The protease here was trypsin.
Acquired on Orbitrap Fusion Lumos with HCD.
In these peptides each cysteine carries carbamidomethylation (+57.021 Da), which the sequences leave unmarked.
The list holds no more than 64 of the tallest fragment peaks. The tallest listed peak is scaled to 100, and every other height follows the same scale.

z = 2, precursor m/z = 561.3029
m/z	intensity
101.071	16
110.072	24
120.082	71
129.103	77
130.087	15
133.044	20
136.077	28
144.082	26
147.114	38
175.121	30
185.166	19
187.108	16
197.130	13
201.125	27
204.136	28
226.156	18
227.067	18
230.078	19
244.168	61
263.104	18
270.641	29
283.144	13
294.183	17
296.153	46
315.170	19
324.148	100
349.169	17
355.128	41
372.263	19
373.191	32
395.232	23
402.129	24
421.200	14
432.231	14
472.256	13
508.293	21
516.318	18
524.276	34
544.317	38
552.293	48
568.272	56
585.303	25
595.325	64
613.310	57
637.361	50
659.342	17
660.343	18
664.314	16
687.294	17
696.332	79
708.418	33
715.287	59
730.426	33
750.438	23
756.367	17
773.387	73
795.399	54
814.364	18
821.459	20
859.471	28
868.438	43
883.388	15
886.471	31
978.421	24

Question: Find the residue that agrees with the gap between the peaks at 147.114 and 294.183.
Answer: Gap 147.069: phenylalanine (F), residue mass 147.068.

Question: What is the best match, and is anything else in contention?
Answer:
#1 QDQIIETFK [99%]

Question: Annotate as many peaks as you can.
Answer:
y1 +K	147.114
y2 +F	294.183
y3 +T	395.232
y4 +E	524.276
y5 +I	637.361
y6 +I	750.438
y1-18	129.103
y1-17	130.087
b2-17	227.067
b3-17	355.128
a1	101.071
precursor-18^2	552.293
Imm-F	120.082

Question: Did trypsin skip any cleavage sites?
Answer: Zero.

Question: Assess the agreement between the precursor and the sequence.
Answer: The calculated m/z is 561.2955, so the error is +13.2 ppm.

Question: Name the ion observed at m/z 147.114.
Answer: The signal at m/z 147.114 is annotated y1: the last residue (K), charge 1+.